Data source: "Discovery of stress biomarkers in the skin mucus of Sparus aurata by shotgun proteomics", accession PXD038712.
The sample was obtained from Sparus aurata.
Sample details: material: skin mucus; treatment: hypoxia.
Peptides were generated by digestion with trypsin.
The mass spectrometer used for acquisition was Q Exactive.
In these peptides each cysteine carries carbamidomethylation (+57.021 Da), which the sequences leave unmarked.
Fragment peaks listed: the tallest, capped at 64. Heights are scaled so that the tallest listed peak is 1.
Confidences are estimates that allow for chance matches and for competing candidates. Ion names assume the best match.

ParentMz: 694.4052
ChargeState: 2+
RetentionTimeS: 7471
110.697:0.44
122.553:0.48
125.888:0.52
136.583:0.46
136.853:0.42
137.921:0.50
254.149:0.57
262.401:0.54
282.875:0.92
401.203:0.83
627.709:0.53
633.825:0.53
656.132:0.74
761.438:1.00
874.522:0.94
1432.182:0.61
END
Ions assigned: 761.438 y7 | 874.522 y8 +L | 401.203 b4 | 254.149 b3-H2O
Sequences that fit: {"GTIEILSDVSLIK": "high, 90%"}
PTMs: none
Formula: C62H110N14O21
Intensity explained: 33%
Backbone bonds with an ion: 3 of 12
Observed mass: 1386.796 Da
Order not shown by the fragments: G1-E4, S7-K13